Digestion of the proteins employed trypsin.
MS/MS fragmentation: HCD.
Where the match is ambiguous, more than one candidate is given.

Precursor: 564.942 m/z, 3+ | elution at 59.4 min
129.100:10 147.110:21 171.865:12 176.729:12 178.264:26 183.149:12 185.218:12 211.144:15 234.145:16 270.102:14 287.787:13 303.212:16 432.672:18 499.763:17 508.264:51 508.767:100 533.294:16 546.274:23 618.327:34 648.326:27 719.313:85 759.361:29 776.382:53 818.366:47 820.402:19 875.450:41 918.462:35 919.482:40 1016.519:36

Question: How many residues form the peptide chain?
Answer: Number of residues: 15.

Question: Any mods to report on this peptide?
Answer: Yes. To be listed: oxidation on M2.

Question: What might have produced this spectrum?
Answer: KM(ox)EAQDVVQDDALSK
Assignment confidence: 99%

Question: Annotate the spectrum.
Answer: 147.110 is y1, 234.145 is y2, 533.294 is y5, 648.326 is y6, 719.313 is b6, 759.361 is y7-NH3, 776.382 is y7, 818.366 is b7, 875.450 is y8

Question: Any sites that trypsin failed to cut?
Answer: 1: after K1.

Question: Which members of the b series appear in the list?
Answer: b6 and b7.

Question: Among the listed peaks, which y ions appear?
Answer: y1, y2, y5, y6, y7 and y8.

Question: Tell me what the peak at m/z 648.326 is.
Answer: The ion observed at m/z 648.326 is y6. It represents the last 6 residues (DDALSK), charge 1+.